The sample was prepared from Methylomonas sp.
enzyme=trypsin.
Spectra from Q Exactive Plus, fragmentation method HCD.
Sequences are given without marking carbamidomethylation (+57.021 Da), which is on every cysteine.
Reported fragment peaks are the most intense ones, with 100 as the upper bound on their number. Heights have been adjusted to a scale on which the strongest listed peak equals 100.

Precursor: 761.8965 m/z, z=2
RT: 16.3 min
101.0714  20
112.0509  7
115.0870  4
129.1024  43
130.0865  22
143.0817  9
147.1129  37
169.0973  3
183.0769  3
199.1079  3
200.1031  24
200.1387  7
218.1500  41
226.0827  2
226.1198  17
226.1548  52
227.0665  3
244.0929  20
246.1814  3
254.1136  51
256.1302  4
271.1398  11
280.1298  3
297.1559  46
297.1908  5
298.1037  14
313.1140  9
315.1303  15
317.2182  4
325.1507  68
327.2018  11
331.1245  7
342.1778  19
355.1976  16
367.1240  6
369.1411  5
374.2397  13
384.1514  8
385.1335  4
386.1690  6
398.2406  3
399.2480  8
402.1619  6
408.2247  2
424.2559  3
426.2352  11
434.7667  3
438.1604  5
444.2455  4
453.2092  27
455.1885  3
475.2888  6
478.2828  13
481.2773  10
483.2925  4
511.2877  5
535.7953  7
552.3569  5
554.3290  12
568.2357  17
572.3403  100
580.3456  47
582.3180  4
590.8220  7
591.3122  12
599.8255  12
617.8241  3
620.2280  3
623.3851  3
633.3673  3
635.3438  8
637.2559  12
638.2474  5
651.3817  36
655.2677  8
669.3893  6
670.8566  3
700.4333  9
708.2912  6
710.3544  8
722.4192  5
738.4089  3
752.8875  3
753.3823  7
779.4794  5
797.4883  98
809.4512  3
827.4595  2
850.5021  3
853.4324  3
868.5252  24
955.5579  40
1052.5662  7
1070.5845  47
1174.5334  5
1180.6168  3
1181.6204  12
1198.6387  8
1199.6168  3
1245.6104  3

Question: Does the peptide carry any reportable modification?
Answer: Yes. Reportable: cyclisation to pyroglutamate on the N-terminus.

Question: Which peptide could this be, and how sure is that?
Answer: (-17.03)-QAAAQDSAPKPTGVAK
Probability: 99%

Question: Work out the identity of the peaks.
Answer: 101.07 immonium Q | 115.09 internal AA-CO | 129.10 y1-H2O | 130.09 y1-NH3 | 143.08 internal AA | 147.11 y1 | 169.10 internal AP | 183.08 b2 | 199.11 internal PT | 200.10 internal AQ | 200.14 y2-H2O | 218.15 y2 | 226.12 a3 | 226.15 internal PK | 244.09 internal QD | 254.11 b3 | 256.13 internal SAP | 271.14 internal AAQ | 297.16 a4 | 297.19 internal APK | 313.11 internal QDS-H2O | 315.13 internal AQD | 317.22 y3 | 325.15 b4 | 327.20 internal KPT | 331.12 internal QDS | 342.18 internal AAAQ | 355.20 internal PTGV | 374.24 y4 | 386.17 internal AAQD | 399.25 y8 2+ | 402.16 internal AQDS | 424.26 internal PKPT | 426.24 internal PTGVA | 434.77 y9 2+ | 453.21 b5 | 475.29 y5 | 478.28 y10 2+ | 481.28 internal PKPTG | 535.80 y11 2+ | 554.33 y6-H2O | 568.24 b6 | 572.34 y6 | 580.35 internal PKPTGV | 590.82 y12-H2O 2+ | 591.31 y12-NH3 2+ | 599.83 y12 2+ | 635.34 y13 2+ | 637.26 b7-H2O | 638.25 b7-NH3 | 655.27 b7 | 670.86 y14 2+ | 700.43 y7 | 708.29 b8-H2O | 752.89 precursor-H2O 2+ | 753.38 precursor-NH3 2+ | 779.48 y8-H2O | 797.49 y8 | 868.53 y9 | 955.56 y10 | 1052.57 y11-H2O | 1070.58 y11 | 1181.62 y12-NH3 | 1198.64 y12

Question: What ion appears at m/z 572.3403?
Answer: The ion y6 gives the peak at m/z 572.3403; it corresponds to the last 6 residues (PTGVAK), charge 1+.

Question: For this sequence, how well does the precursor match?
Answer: Computed m/z 761.8966, giving -0.2 ppm error.

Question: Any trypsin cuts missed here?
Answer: None present.